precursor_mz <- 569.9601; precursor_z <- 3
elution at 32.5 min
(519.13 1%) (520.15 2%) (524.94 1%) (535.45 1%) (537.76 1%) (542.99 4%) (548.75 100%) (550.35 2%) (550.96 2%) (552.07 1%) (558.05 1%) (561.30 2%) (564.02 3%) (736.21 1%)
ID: [TMT6plex]-SREELQQQM[Oxidation]ASR
Est. probability: 0.60
Peak assignments: 564.02: precursor-H2O 3+

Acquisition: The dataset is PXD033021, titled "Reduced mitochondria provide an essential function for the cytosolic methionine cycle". Sample organism: Paratrimastix pyriformis. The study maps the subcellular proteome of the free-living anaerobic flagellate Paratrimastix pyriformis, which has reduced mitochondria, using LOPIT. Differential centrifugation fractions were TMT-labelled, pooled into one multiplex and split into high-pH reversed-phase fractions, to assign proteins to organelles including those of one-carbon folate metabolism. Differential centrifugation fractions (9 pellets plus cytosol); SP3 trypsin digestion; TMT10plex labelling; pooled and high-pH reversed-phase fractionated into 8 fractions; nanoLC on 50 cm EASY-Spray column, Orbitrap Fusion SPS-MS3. Conditions of this sample: material: cells; tmt channels: differential centrifugation subcellular fractions (LOPIT). Protein cleavage by trypsin. The instrument was Orbitrap Fusion, and the fragmentation method was CID. Fragment tolerance: 0.5 m/z.